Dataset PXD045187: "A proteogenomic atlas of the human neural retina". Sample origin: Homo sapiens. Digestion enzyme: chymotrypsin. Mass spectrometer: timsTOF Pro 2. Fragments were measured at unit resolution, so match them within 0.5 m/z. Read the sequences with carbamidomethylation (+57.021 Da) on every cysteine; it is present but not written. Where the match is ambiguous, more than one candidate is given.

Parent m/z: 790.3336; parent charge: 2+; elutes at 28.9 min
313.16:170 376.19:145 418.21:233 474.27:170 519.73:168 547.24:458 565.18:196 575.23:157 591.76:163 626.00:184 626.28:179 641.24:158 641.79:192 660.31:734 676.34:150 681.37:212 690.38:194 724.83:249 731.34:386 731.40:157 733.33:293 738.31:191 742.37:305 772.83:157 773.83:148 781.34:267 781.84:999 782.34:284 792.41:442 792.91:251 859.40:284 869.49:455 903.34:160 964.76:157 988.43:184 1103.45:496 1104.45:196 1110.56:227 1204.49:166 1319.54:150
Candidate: NFNTDEQALEDHF [99%]
Formula: C68H94N18O26
Error: -3.8 ppm
Intensity explained: 40%
Bond coverage: 9 of 12
Measured neutral mass: 1578.653 Da
Marked peaks: 418.21 (y(3) +DHF), 547.24 (y(4) +E), 660.31 (y(5) +L), 731.34 (y(6) +A), 859.40 (y(7) +Q), 988.43 (y(8) +E), 1103.45 (y(9) +D), 1204.49 (y(10) +T), 733.33 (y(12)^2 +FN), 376.19 (b(3) +NFN), 575.23 (b(5)-NH3), 903.34 (b(8)-NH3), 781.34 (precursor-H2O^2), 1104.45 (y(9) iso1)